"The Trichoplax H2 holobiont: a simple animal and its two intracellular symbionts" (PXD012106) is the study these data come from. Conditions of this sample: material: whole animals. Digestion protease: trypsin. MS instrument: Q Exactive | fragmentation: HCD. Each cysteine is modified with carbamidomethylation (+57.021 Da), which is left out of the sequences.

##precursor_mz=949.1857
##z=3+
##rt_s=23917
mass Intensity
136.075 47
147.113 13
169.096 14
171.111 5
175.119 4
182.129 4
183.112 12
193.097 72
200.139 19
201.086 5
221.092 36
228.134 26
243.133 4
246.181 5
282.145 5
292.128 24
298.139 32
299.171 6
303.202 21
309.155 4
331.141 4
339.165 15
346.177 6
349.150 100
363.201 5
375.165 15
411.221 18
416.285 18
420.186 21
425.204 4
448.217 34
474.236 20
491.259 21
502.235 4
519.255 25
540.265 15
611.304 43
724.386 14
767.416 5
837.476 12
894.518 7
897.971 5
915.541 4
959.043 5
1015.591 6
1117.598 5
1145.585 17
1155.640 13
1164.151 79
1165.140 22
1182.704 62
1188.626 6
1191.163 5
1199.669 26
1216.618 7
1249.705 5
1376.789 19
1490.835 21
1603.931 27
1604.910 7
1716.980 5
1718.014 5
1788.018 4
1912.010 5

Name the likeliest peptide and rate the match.
GYQVAPAELEAILNGHPAVLESAVIGVK
Probability correct: 99%

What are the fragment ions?
349.15  b3
1164.15  y23²⁺
193.10  a2
1182.70  y12
136.08  Imm-Y
611.30  internal-PAELEA
221.09  b2
448.22  b4
298.14  internal-PAE
1603.93  y16
228.13  internal-QV
1199.67  y24²⁺
519.26  b5
292.13  internal-YQ
491.26  a5
303.20  y3
1490.84  y15
1376.79  y14
200.14  internal-QV-CO
416.29  y4
411.22  internal-PAEL
540.27  internal-PAELE
169.10  internal-AP
1155.64  y23-NH3²⁺
147.11  y1
894.52  y18²⁺
1015.59  y20²⁺
299.17  internal-QVA
959.04  y19²⁺
246.18  y2
1716.98  y17
171.11  internal-VA
201.09  internal-AE
1191.16  y24-NH3²⁺
1788.02  y18
331.14  b3-H2O
243.13  internal-EL
502.24  b5-NH3
915.54  y9

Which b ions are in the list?
b2, b3, b4 and b5.